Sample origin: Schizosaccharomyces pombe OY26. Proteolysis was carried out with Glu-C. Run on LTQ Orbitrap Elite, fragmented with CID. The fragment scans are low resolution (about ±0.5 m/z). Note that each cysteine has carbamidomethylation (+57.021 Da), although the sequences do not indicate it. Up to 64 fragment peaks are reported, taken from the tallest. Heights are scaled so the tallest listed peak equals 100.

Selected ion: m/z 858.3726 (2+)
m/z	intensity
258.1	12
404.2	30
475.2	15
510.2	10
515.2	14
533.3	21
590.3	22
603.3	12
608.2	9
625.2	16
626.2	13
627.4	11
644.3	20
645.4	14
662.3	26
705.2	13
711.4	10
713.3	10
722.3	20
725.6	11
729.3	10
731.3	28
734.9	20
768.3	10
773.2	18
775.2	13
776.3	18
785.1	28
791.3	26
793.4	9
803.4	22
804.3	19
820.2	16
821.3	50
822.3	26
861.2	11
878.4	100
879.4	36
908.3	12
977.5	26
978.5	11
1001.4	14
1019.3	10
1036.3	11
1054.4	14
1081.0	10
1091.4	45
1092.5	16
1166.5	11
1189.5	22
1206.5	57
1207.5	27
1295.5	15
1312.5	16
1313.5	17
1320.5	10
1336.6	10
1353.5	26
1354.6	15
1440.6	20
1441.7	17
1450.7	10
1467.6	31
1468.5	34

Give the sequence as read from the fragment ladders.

The precursor's neutral mass is 1714.731 Da, given m/z 858.3726 and charge 2+.

y ions, from the C-terminus, starting at water plus a proton (19.018):
y? 404.2: +385.2 = a gap, left open
y? 533.3: +129.1 = E
y? 662.3: +129.0 = E
y? 791.3: +129.0 = E
y? 878.4: +87.1 = S
y? 977.5: +99.1 = V
y? 1091.4: +113.9 = N
y? 1206.5: +115.1 = D
y? 1353.5: +147.0 = F
y? 1467.6: +114.1 = N
From the last y ion to the whole peptide (MH+): 248.1 = tentatively F + T, or M(+15.99) + T, order unknown

Stepping through the b ions from the N-terminus, beginning from a proton (1.007):
b? 510.2: +509.2 = a gap, left open
b? 625.2: +115.0 = D
b? 1054.4: +429.2 = a gap, left open
b? 1312.5: +258.1 = tentatively E + E
b? 1440.6: +128.1 = K/Q
From the last b ion to the whole peptide (MH+, less water): 257.1 = tentatively A + W, or C(+57.02) + P, or E + K/Q, or R + T, order unknown

From these steps alone: [248.1 Da]NFDNVSEEE(K/Q)[257.1 Da].

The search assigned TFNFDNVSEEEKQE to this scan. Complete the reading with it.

- TF: calculated 248.116, observed 248.1
- QE: calculated 257.101, observed 257.1
The peptide's calculated mass is 1714.732 Da.

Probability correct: 99%
Ions assigned: 404.2 is y3; 533.3 is y4; 662.3 is y5; 791.3 is y6; 878.4 is y7; 977.5 is y8; 1091.4 is y9; 1206.5 is y10; 1353.5 is y11; 1467.6 is y12; 510.2 is b4; 625.2 is b5; 1054.4 is b9; 1312.5 is b11; 1440.6 is b12; 258.1 is y2-18; 515.2 is y4-18; 644.3 is y5-18; 1189.5 is y10-17; 1336.6 is y11-17; 608.2 is b5-17; 722.3 is b6-17; 821.3 is b7-17; 908.3 is b8-17; 1166.5 is b10-17; 1295.5 is b11-17; 822.3 is b7-17 isotope; 879.4 is y7 isotope; 978.5 is y8 isotope; 1092.5 is y9 isotope; 1207.5 is y10 isotope; 1354.6 is y11 isotope; 1441.7 is b12 isotope; 1468.5 is y12 isotope